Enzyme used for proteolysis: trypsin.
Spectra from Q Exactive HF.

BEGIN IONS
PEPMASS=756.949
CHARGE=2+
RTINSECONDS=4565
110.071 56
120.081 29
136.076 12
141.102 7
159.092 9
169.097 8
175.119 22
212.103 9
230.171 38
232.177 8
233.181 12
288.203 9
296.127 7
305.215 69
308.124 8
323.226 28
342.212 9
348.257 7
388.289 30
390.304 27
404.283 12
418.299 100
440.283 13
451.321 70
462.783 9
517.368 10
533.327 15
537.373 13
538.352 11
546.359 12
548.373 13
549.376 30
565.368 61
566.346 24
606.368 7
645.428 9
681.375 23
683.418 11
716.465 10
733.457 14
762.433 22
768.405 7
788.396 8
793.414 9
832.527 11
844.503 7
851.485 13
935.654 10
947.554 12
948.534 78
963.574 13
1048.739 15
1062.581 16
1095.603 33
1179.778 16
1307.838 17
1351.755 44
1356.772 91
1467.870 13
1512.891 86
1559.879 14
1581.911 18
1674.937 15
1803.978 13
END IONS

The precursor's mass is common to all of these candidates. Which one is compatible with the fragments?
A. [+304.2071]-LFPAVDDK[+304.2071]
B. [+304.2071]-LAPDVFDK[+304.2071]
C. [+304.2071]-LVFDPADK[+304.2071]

A

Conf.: confident, 99%
Assigned peaks: imm. F (120.08), intact tag (305.22), a1 (390.30), b1 (418.30), y1 (451.32), a2 (537.37), b2 (565.37), y2 (566.35), y3 (681.38), b4 (733.46), y4-H2O (762.43), b5 (832.53), y5 (851.49), b6 (947.55), y6 (948.53), b7 (1062.58), y7 (1095.60), precursor (1512.89)